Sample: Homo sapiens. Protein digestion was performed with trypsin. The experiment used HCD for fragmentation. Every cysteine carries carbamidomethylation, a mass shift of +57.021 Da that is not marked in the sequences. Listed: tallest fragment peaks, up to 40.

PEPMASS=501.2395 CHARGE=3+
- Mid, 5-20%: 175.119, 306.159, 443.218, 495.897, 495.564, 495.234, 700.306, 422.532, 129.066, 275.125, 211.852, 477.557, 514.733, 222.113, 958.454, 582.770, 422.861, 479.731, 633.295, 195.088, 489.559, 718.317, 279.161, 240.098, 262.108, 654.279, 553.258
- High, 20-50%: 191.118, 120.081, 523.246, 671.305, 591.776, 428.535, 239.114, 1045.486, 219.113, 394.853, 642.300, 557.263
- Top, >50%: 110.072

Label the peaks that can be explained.
imm(H) (110.072) | imm(F) (120.081) | y1 (175.119) | a2 (191.118) | b2 (219.113) | y3 2+ (222.113) | internal-TH (239.114) | y2 (306.159) | y10 3+ (394.853) | y11 3+ (428.535) | y3 (443.218) | y12 3+ (477.557) | y8 2+ (479.731) | p-H2O 3+ (495.234) | p-NH3 3+ (495.564) | p-NH3 3+ M+1 (495.897) | y9-NH3 2+ (514.733) | y9 2+ (523.246) | y4 (557.263) | y10-H2O 2+ (582.770) | y10 2+ (591.776) | y11-H2O 2+ (633.295) | y11 2+ (642.300) | y5-NH3 (654.279) | y5 (671.305) | b7-H2O (700.306) | b7 (718.317) | y8 (958.454) | y9 (1045.486)

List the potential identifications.
AFTHSSSLNNHMR
Chance of being right: 0.99